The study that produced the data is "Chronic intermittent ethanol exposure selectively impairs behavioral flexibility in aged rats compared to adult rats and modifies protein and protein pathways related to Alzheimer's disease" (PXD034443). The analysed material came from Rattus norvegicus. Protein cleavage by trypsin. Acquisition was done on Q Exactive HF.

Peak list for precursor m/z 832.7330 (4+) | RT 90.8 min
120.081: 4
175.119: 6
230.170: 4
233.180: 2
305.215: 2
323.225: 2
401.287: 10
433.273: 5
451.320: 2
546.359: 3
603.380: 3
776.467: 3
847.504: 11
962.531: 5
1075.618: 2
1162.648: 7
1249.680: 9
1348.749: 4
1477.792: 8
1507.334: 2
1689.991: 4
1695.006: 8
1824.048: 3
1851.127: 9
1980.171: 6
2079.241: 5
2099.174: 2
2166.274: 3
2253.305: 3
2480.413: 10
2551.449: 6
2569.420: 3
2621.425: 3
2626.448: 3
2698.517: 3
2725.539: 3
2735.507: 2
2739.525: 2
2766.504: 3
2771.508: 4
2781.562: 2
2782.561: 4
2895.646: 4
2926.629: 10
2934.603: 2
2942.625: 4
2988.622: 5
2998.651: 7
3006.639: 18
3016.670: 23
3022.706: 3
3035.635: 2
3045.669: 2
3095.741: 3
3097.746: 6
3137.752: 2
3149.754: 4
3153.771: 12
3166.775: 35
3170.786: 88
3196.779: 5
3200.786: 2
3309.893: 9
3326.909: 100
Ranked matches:
1) (tmtpro)-QLGPGK(tmtpro)K(tmtpro)NDEVSSLDAFLDLIR (very high)
Modifications: a TMTpro tag on the N-terminus, a TMTpro tag on K6 and a TMTpro tag on K7
Formula: C130[13C]21H250N32[15N]6O44
Mass error: +0.3 ppm
Explained intensity: 23%
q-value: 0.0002
Measured neutral mass: 3326.903 Da
Order taken from the database: P4-D9, F17-D19
Fragment ions: y1 175.119, y3 401.287, y6 776.467, y7 847.504, y8 962.531, y9 1075.618, y10 1162.648, y11 1249.680, y12 1348.749, y13 1477.792, y19 2725.539, y20 2782.561, y21 2895.646, b1 433.273, b2 546.359, b3 603.380, b9 1851.127, b10 1980.171, b11 2079.241, b12 2166.274, b13 2253.305, b20-H2O 3022.706, immonium F 120.081, whole tag 305.215